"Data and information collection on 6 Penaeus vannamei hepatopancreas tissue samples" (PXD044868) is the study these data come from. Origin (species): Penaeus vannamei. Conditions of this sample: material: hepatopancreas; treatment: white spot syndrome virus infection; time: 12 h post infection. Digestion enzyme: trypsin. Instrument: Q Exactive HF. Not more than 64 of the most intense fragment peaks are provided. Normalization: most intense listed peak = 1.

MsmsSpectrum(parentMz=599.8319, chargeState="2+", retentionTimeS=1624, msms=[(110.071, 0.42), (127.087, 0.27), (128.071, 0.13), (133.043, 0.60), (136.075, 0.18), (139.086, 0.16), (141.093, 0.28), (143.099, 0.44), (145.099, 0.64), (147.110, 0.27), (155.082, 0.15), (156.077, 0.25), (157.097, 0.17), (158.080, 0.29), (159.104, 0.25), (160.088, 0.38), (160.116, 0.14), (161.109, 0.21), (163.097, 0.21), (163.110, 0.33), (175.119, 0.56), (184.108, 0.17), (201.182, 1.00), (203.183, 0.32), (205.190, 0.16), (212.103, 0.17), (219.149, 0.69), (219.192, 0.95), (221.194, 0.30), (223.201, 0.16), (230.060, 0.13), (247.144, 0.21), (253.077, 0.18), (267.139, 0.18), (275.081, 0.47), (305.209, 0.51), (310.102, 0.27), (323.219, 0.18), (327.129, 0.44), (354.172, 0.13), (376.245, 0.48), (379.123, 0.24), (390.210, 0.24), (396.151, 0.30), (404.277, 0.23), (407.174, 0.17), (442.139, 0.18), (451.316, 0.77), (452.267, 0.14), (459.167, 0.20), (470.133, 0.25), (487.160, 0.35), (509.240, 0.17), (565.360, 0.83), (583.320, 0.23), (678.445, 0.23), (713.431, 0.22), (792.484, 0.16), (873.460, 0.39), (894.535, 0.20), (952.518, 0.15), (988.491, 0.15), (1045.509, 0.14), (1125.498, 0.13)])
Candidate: FVC(+57.02)NINK(+304.21)
How sure: very high, 98%
Other candidates: none
Monoisotopic mass: 1197.6483 Da
Precursor mass error: +0.8 ppm
Share of listed intensity explained: 20%
Cleavages seen: 5 of 6
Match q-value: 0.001
Neutral mass: 1197.649 Da
Annotation: 451.316: y1; 565.360: y2; 678.445: y3; 792.484: y4; 952.518: y5; 247.144: b2; 407.174: b3; 219.149: a2; 133.043: Imm-C(cam)